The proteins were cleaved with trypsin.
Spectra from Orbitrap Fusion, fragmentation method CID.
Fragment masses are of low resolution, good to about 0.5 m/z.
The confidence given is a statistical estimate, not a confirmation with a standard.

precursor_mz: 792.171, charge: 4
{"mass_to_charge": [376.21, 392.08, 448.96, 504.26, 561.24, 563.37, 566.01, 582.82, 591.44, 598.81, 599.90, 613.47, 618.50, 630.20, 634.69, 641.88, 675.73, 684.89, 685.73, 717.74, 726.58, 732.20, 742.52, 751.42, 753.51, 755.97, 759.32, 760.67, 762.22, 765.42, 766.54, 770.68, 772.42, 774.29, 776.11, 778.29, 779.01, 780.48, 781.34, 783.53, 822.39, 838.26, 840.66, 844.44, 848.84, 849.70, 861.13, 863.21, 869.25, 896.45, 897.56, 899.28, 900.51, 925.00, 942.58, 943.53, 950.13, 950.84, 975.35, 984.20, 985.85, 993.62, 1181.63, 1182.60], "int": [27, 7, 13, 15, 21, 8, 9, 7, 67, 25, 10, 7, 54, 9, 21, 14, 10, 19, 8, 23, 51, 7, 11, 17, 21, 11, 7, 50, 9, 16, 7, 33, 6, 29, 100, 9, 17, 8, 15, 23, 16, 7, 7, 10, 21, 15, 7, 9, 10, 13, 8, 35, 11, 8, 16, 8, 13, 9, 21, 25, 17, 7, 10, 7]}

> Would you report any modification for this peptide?
Yes - a TMT 6/10/11-plex tag on the N-terminus, acetylation on K5 and a TMT 6/10/11-plex tag on K27.

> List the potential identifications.
[TMT6plex]-QIAAK[Acetyl]IGGDAATTVNNSTPDFGFGGQK[TMT6plex]
Confidence: 99%

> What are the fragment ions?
{"y1 +K[TMT6plex]": 376.21, "y2 +Q": 504.26, "y3 +G": 561.24, "y4 +G": 618.50, "y5 +F": 765.42, "y6 +G": 822.39, "y9 +PDF": 1181.63, "y9++": 591.44, "y10++ +T": 641.88, "y12++ +NS": 742.52, "y14++ +VN": 848.84, "y16++ +TT": 950.13, "y17++ +A": 985.85, "b4": 613.47, "b5 +K[Acetyl]": 783.53, "b5++": 392.08, "b6 +I": 896.45, "b6++": 448.96, "b9++ +GGD": 563.37, "b10++ +A": 598.81, "b12++ +AT": 684.89, "b17++": 942.58, "b13-H2O++": 726.58, "b14-H2O++": 776.11, "b18-H2O++": 984.20, "y5 isotope": 766.54, "b6 isotope": 897.56, "y9 isotope": 1182.60}

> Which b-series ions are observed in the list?
b4, b5, b6, b9, b10, b12 and b17.